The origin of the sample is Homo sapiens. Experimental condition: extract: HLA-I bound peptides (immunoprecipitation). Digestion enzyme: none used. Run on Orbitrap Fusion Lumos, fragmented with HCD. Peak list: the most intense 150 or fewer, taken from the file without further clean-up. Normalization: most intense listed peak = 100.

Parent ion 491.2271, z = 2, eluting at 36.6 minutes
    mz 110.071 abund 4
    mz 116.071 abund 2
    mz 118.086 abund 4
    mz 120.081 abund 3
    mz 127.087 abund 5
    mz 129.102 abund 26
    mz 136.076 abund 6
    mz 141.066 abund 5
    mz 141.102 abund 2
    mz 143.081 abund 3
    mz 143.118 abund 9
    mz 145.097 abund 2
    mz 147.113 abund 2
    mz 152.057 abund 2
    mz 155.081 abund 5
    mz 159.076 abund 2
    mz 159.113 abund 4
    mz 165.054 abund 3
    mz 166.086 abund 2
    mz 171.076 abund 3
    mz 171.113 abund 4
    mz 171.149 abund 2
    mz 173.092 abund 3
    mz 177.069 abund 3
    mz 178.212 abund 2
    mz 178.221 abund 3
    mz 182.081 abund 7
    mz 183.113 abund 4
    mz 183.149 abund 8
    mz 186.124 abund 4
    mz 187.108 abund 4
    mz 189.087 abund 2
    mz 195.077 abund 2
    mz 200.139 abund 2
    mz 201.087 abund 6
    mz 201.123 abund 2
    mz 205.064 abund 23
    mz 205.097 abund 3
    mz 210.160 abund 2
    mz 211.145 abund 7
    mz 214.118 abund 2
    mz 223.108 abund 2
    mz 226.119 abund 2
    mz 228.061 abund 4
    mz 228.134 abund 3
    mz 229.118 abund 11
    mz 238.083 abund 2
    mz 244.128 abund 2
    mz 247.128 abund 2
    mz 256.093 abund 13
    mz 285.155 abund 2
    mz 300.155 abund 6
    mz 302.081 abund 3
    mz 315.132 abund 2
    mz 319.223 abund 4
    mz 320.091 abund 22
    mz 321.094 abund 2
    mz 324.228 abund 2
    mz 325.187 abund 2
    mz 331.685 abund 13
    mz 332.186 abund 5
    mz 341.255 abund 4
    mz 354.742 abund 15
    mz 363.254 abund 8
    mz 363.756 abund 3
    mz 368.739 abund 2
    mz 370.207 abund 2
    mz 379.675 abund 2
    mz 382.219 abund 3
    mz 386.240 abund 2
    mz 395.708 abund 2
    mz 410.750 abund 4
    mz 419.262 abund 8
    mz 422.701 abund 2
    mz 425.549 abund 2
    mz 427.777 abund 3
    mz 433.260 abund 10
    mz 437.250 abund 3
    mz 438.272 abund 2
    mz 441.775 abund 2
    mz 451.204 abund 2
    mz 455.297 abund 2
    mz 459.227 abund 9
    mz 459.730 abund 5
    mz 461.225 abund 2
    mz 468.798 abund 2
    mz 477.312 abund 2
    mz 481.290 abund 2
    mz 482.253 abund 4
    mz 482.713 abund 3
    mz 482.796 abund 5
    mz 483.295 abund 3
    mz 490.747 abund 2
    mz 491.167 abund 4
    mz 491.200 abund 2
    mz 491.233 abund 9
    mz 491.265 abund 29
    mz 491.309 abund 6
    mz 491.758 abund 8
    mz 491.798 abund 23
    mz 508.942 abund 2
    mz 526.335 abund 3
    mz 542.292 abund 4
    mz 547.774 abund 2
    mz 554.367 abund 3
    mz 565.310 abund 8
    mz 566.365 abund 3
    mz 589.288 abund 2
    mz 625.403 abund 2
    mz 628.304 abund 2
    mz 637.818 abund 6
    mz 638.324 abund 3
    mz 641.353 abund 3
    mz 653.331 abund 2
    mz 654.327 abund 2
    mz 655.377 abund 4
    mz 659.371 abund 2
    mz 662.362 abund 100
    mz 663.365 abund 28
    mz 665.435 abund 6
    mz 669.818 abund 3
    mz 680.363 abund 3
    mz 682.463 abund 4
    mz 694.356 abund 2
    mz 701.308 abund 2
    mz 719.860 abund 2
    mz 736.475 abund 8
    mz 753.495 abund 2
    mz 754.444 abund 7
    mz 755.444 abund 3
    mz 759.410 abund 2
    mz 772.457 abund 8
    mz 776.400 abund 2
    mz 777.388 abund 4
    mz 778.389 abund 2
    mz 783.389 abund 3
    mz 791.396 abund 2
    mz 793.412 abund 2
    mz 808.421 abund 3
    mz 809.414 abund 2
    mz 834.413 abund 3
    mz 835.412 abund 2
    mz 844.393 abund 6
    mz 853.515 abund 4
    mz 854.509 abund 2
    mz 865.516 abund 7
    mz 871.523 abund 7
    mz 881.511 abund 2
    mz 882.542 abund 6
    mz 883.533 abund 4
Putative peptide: M(ox)GDPGARVY
How sure: secure, 99%
PTMs: oxidation on M1
Molecular formula: C41H64N12O14S
Calculated mass: 980.4386 Da
Backbone bonds with an ion: 7 of 8
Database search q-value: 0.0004
Species: Homo sapiens
Precursor neutral mass: 980.440 Da
Order taken from the database: G5-A6
Ions assigned:
| m/z | ion |
|---|---|
| 662.362 | y6 |
| 663.365 | y6+i |
| 205.064 | b2 |
| 320.091 | b3 |
| 331.685 | y6²⁺ |
| 256.093 | b3-CH4SO |
| 459.227 | precursor-CH4SO²⁺ |
| 565.310 | y5 |
| 182.081 | y1 |
| 136.076 | imm(Y) |
| 332.186 | y6²⁺+i |
| 141.066 | b2-CH4SO |
| 459.730 | precursor-CH4SO²⁺+i |
| 777.388 | y7 |
| 302.081 | b3-H2O |
| 177.069 | a2 |
| 834.413 | y8 |
| 382.219 | int. PGAR |
| 437.250 | y3 |
| 482.713 | precursor-NH3²⁺ |
| 835.412 | y8+i |
| 701.308 | b7 |
| 321.094 | b3+i |
| 778.389 | y7+i |
| 226.119 | int. PGA |
| 481.290 | int. PGARV |